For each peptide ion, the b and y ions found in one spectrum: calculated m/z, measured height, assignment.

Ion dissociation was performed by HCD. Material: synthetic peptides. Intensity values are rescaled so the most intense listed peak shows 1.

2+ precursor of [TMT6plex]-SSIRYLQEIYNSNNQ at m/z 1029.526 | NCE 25
147.076	0.07 [y1]
261.119	0.16 [y2]
317.202	0.08 [b1]
375.162	0.13 [y3]
404.234	0.03 [b2]
462.194	0.12 [y4]
517.318	0.07 [b3]
576.237	0.17 [y5]
603.838	0.11 [b8++]
660.380	0.14 [b9++]
673.419	0.05 [b4]
739.301	0.25 [y6]
741.911	0.21 [b10++]
798.933	0.26 [b11++]
842.449	0.23 [b12++]
852.385	0.07 [y7]
899.470	0.44 [b13++]
949.567	0.15 [b6]
956.492	1.00 [b14++]
981.427	0.05 [y8]
1077.625	0.18 [b7]
1109.486	0.04 [y9]
1206.668	0.23 [b8]
1319.752	0.39 [b9]
1482.815	0.16 [b10]
1541.734	0.04 [y12]
1596.858	0.10 [b11]
1683.890	0.06 [b12]
1741.850	0.03 [y14]

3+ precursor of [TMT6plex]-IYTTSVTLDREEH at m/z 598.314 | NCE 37
156.077	1.00 [y1]
285.119	0.05 [y2]
285.635	0.11 [y4++]
343.254	0.36 [b1]
399.691	0.06 [y6++]
414.162	0.03 [y3]
450.215	0.13 [y7++]
499.749	0.03 [y8++]
506.318	0.43 [b2]
543.265	0.03 [y9++]
570.263	0.12 [y4]
607.365	0.35 [b3]
685.290	0.24 [y5]
690.390	0.34 [b10++]
708.413	0.31 [b4]
754.912	0.05 [b11++]
795.445	0.48 [b5]
798.374	0.34 [y6]
819.433	0.22 [b12++]
894.513	0.07 [b6]
899.422	0.63 [y7]
995.561	0.04 [b7]
998.490	0.10 [y8]
1085.522	0.09 [y9]
1186.570	0.02 [y10]
1223.672	0.03 [b9]

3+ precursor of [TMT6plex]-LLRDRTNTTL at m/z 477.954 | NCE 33
132.102	0.88 [y1]
233.150	0.63 [y2]
306.723	0.38 [b3++]
343.254	0.25 [b1]
364.237	1.00 [b4++]
442.287	0.25 [b5++]
492.811	0.12 [b6++]
650.880	0.12 [b9++]
705.389	0.38 [y6]
820.416	0.12 [y7]

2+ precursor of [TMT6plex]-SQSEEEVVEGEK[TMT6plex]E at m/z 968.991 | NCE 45
317.202	0.93 [b1]
445.261	0.63 [b2]
505.318	0.53 [y2]
532.293	0.41 [b3]
634.361	0.19 [y3]
661.335	0.61 [b4]
691.382	0.50 [y4]
790.378	0.75 [b5]
820.425	0.18 [y5]
919.421	1.00 [b6]
1018.489	0.34 [b7]
1117.557	0.09 [b8]

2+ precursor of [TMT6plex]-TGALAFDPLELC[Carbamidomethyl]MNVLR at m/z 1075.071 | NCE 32
175.119	0.09 [y1]
288.203	0.02 [y2]
331.218	0.09 [b1]
387.271	0.01 [y3]
388.239	0.07 [b2]
459.276	0.23 [b3]
501.314	0.02 [y4]
572.361	0.23 [b4]
632.355	0.02 [y5]
643.398	0.21 [b5]
790.466	0.10 [b6]
792.385	0.03 [y6]
905.493	0.75 [b7]
1034.512	0.03 [y8]
1115.630	0.03 [b9]
1147.596	0.01 [y9]
1244.649	1.00 [y10]
1357.756	0.03 [b11]
1359.676	0.08 [y11]
1506.744	0.08 [y12]
1517.787	0.01 [b12]
1577.781	0.09 [y13]
1690.865	0.04 [y14]
1761.903	0.01 [y15]
1762.871	0.01 [b14]
1818.924	0.03 [y16]
1975.023	0.01 [b16]

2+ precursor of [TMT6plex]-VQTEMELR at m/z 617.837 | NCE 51
175.119	1.00 [y1]
288.203	0.51 [y2]
329.239	0.43 [b1]
417.246	0.03 [y3]
457.297	0.44 [b2]
548.286	0.08 [y4]
558.345	0.28 [b3]
687.387	0.43 [b4]
778.376	0.02 [y6]
818.428	0.04 [b5]

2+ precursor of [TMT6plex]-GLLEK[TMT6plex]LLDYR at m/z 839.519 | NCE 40
175.119	0.11 [y1]
287.192	0.05 [b1]
338.182	1.00 [y2]
400.276	0.08 [b2]
453.209	0.02 [y3]
500.334	0.02 [b5++]
513.360	0.04 [b3]
518.821	0.01 [y6++]
556.876	0.03 [b6++]
613.418	0.03 [b7++]
642.402	0.05 [b4]
670.931	0.12 [b8++]
679.377	0.01 [y5]
752.463	0.02 [b9++]
999.660	0.04 [b5]
1036.635	0.02 [y6]
1112.744	0.03 [b6]
1165.678	0.01 [y7]
1225.828	0.01 [b7]
1278.762	0.01 [y8]
1340.855	0.15 [b8]
1503.919	0.01 [b9]

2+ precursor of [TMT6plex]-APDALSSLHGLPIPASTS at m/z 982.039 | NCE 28
301.207	0.12 [b1]
462.219	0.61 [y5]
513.287	0.10 [b3]
561.311	0.08 [b9++]
589.822	0.28 [b10++]
590.322	0.09 [y12++]
646.364	0.56 [b11++]
672.356	0.31 [y7]
694.890	0.14 [b12++]
751.432	1.00 [b13++]
784.440	0.05 [b6]
785.440	0.05 [y8]
835.477	0.17 [b15++]
842.462	0.07 [y9]
878.993	0.07 [b16++]
929.517	0.12 [b17++]
979.521	0.06 [y10]
984.556	0.10 [b8]
1121.615	0.15 [b9]
1178.637	0.08 [b10]
1179.637	0.05 [y12]
1291.721	0.38 [b11]
1450.790	0.05 [y15]
1501.858	0.18 [b13]
1662.870	0.05 [y17]

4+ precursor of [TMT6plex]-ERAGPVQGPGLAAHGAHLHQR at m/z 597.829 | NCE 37
175.119	0.32 [y1]
258.161	0.03 [b2++]
303.178	0.11 [y2]
322.190	0.04 [b4++]
345.693	0.12 [y5++]
359.213	0.03 [b1]
370.716	0.04 [b5++]
381.212	0.03 [y6++]
409.723	0.09 [y7++]
420.250	0.06 [b6++]
440.236	0.36 [y3]
478.252	0.18 [y8++]
484.280	0.15 [b7++]
512.790	0.30 [b8++]
517.275	0.03 [y15+++]
524.293	0.04 [b14+++]
543.300	0.12 [b15+++]
549.289	0.04 [y10++]
550.297	0.03 [y16+++]
553.320	0.33 [y4]
561.317	0.08 [b9++]
566.979	0.04 [b16+++]
589.828	1.00 [b10++]
612.666	0.04 [b17+++]
625.335	0.03 [y19+++]
634.342	0.02 [y12++]
643.372	0.02 [b4]
646.370	0.72 [b11++]
650.360	0.02 [b18+++]
681.888	0.89 [b12++]
690.379	0.32 [y5]
711.379	0.03 [y14++]
717.407	0.57 [b13++]
761.417	0.19 [y6]
785.936	0.05 [b14++]
814.447	0.08 [b15++]
818.438	0.69 [y7]
839.494	0.06 [b6]
849.966	0.05 [b16++]
955.497	0.18 [y8]
967.552	0.08 [b7]
1024.574	0.09 [b8]
1026.534	0.10 [y9]
1097.571	0.07 [y10]
1178.648	0.07 [b10]
1362.769	0.02 [b12]
1433.806	0.04 [b13]

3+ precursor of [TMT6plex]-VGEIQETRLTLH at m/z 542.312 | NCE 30
156.077	0.80 [y1]
269.161	0.06 [y2]
329.239	0.03 [b1]
370.724	0.12 [y6++]
386.260	0.02 [b2]
499.275	0.11 [y8++]
515.303	0.22 [b3]
555.817	0.04 [y9++]
571.822	0.06 [b8++]
620.338	0.04 [y10++]
628.387	0.11 [b4]
648.849	0.03 [y11++]
678.888	0.40 [b10++]
735.430	1.00 [b11++]
740.441	0.04 [y6]
756.445	0.03 [b5]
869.484	0.07 [y7]
885.488	0.09 [b6]
997.543	0.04 [y8]

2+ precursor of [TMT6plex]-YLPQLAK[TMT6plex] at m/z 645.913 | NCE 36
376.276	0.21 [y1]
393.234	0.70 [b1]
447.313	0.20 [y2]
449.800	0.02 [y6++]
506.318	0.65 [b2]
560.397	0.17 [y3]
603.370	0.01 [b3]
688.456	0.07 [y4]
731.429	0.08 [b4]
785.508	1.00 [y5]
844.513	0.08 [b5]
898.592	0.19 [y6]
915.550	0.05 [b6]

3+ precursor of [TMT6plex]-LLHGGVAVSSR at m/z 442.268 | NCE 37
175.119	0.32 [y1]
262.151	0.03 [y2]
297.202	0.44 [b3++]
325.713	0.39 [b4++]
343.254	0.54 [b1]
349.183	0.17 [y3]
354.224	0.54 [b5++]
403.758	0.10 [b6++]
435.233	0.04 [y9++]
439.276	0.06 [b7++]
448.251	0.20 [y4]
456.338	1.00 [b2]
519.289	0.46 [y5]
593.397	0.04 [b3]
618.357	0.08 [y6]
650.419	0.02 [b4]
675.378	0.17 [y7]
707.440	0.08 [b5]
732.400	0.41 [y8]
869.459	0.02 [y9]

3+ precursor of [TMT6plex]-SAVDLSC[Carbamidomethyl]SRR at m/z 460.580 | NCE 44
175.119	0.99 [y1]
209.630	0.04 [y3++]
289.645	0.06 [y4++]
317.202	0.35 [b1]
331.220	0.08 [y2]
333.161	0.12 [y5++]
388.239	0.79 [b2]
389.703	0.47 [y6++]
418.252	0.03 [y3]
447.217	0.05 [y7++]
487.308	0.33 [b3]
532.269	0.02 [y9++]
578.283	0.02 [y4]
602.335	1.00 [b4]
665.315	0.03 [y5]
715.419	0.04 [b5]
778.399	0.03 [y6]